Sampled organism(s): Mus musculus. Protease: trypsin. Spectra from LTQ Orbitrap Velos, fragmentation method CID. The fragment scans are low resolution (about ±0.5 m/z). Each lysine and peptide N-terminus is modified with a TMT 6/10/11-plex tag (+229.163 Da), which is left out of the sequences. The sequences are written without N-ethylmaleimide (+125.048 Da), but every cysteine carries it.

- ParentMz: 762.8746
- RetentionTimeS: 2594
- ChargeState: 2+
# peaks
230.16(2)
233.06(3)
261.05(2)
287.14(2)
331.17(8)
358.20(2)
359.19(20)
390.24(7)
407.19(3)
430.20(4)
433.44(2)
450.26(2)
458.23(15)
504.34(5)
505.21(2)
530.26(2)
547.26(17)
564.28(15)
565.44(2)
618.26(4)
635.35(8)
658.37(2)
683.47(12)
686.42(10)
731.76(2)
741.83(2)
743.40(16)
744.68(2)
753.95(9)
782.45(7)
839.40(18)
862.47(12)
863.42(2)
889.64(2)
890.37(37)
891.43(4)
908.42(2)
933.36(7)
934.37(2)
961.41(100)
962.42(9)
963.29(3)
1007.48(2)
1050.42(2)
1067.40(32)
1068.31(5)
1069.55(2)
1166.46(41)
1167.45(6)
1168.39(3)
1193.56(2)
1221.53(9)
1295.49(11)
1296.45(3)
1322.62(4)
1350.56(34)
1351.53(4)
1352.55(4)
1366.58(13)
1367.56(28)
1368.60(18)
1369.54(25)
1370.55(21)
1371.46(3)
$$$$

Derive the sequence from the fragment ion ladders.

For precursor m/z 762.8746 and charge 2+: neutral mass 1523.735 Da.

y series read C-terminus first; origin at water plus a proton (19.018):
y? 564.28: +545.26 = a stretch that the mass alone does not identify
y? 635.35: +71.07 = A
y? 782.45: +147.10 = F
y? 839.40: +56.95 = G
y? 1067.40: +228.00 = C(+125.05)
y? 1166.46: +99.06 = V
Going from the last y ion to the whole peptide (MH+): 358.28 = E with the terminal +229.16

b series (read from the N-terminus; start 1.007, a proton):
b1 359.19: +358.18 = E with the terminal +229.16
b2 458.23: +99.04 = V
b3 686.42: +228.19 = C(+125.05)
b4 743.40: +56.98 = G
b5 890.37: +146.97 = F
b6 961.41: +71.04 = A
b8 1221.53: +260.12 = a gap, perhaps E + M, or F + L/I, or L/I + M(+15.99), or P + Y
b9 1350.56: +129.03 = E
Remaining mass between the last b ion and MH+ - H2O: 156.17 = R

That gives EVCGFA<260.12>ER; these steps do not settle the rest.

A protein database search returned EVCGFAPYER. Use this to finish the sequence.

260.12 = PY (calculated 260.116)
Peptide mass: 1523.728 Da (calculated).

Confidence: very high, 99%
Peaks accounted for:
* 564.28 = y4
* 635.35 = y5
* 782.45 = y6
* 839.40 = y7
* 1067.40 = y8
* 1166.46 = y9
* 359.19 = b1
* 458.23 = b2
* 686.42 = b3
* 743.40 = b4
* 890.37 = b5
* 961.41 = b6
* 1221.53 = b8
* 1350.56 = b9
* 450.26 = y3-NH3
* 547.26 = y4-NH3
* 618.26 = y5-NH3
* 331.17 = a1
* 430.20 = a2
* 658.37 = a3
* 862.47 = a5
* 933.36 = a6
* 1193.56 = a8
* 1322.62 = a9
* 753.95 = precursor-H2O²⁺
* 565.44 = y4 13C
* 891.43 = b5 13C
* 962.42 = b6 13C
* 1068.31 = y8 13C
* 1167.45 = y9 13C
* 1351.53 = b9 13C